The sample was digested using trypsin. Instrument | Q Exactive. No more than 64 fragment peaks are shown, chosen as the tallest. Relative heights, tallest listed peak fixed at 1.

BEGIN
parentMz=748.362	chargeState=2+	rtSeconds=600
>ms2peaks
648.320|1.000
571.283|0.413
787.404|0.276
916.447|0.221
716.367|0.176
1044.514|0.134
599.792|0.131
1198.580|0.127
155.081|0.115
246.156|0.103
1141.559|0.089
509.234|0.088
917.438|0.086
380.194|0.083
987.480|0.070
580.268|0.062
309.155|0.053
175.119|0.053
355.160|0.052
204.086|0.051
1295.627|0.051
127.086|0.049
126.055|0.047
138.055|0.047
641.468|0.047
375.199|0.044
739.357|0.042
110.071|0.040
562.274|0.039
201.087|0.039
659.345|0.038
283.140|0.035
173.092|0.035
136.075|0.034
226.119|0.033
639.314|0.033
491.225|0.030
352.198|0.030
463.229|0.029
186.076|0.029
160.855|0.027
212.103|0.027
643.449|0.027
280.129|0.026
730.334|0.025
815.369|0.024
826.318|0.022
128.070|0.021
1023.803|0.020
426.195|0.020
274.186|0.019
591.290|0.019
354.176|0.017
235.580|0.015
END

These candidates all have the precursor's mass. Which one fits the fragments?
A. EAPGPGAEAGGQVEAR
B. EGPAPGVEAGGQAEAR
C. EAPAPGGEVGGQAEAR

A - EAPGPGAEAGGQVEAR. For the b and y ions, the match counts are 19 for A, 10 for B and 11 for C.

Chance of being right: 99%
Assignments:
648.32 y14^2
571.28 y12^2
787.40 y8
916.45 y9
716.37 y7
1044.51 y11
599.79 y13^2
1198.58 y13
155.08 int. PG
246.16 y2
1141.56 y12
509.23 b6
380.19 int. PGPGA
987.48 y10
580.27 b7
309.16 int. PGPG
175.12 y1
355.16 b4
1295.63 y14
127.09 int. PG-CO
375.20 y3
739.36 precursor-H2O^2
562.27 y12-H2O^2
201.09 b2
659.35 y6
283.14 int. GPGA
173.09 a2
226.12 int. APG
639.31 y14-H2O^2
491.23 b6-H2O
212.10 int. GPG
280.13 b3-H2O
426.20 int. PGAEA